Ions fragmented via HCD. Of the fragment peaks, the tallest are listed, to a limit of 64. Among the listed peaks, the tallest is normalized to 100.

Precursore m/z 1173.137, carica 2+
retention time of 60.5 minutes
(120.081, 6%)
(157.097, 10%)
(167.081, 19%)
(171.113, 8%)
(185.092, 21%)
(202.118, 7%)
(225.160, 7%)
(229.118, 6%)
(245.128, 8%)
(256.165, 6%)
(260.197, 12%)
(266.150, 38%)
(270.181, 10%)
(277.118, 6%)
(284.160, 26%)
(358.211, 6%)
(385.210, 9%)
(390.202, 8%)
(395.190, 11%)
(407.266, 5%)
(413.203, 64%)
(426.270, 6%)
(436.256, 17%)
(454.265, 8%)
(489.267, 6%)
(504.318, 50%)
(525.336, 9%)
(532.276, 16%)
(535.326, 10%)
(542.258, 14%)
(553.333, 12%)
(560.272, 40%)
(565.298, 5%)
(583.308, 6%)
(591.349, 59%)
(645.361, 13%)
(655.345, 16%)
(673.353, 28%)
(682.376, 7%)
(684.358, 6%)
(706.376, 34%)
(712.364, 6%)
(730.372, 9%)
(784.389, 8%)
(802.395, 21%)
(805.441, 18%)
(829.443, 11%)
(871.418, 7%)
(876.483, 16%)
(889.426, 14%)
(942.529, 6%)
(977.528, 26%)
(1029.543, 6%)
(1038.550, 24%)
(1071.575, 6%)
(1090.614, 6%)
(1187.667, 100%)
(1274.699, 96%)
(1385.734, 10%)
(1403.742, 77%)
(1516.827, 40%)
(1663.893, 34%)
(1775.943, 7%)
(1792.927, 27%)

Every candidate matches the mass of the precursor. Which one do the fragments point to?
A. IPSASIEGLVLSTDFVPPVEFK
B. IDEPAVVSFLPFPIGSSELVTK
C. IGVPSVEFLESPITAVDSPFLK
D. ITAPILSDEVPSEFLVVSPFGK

C

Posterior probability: 99%
Matched peaks: y11 = 1187.667; y12 = 1274.699; y13 = 1403.742; PSVE internal = 413.203; y5 = 591.349; y4 = 504.318; y14 = 1516.827; PSVEF internal = 560.272; VPS-18 internal = 266.150; y15 = 1663.893; y6 = 706.376; PSVEFL internal = 673.353; y16 = 1792.927; VPS internal = 284.160; y9 = 977.528; y19^2 = 1038.550; PS internal = 185.092; PS-18 internal = 167.081; y7 = 805.441; b5-18 = 436.256; y8 = 876.483; y2 = 260.197; b6 = 553.333; b8 = 829.443; y13-18 = 1385.734; b6-18 = 535.326; b3 = 270.181; GV internal = 157.097; a6 = 525.336; PF internal = 245.128; b5 = 454.265; EFL internal = 390.202; b2 = 171.113; b7 = 682.376; b9 = 942.529; a5 = 426.270; VE internal = 229.118; immonium F = 120.081; VEFL internal = 489.267; y10 = 1090.614; b10 = 1071.575; EF internal = 277.118; PFL internal = 358.211; y19-18^2 = 1029.543; y3 = 407.266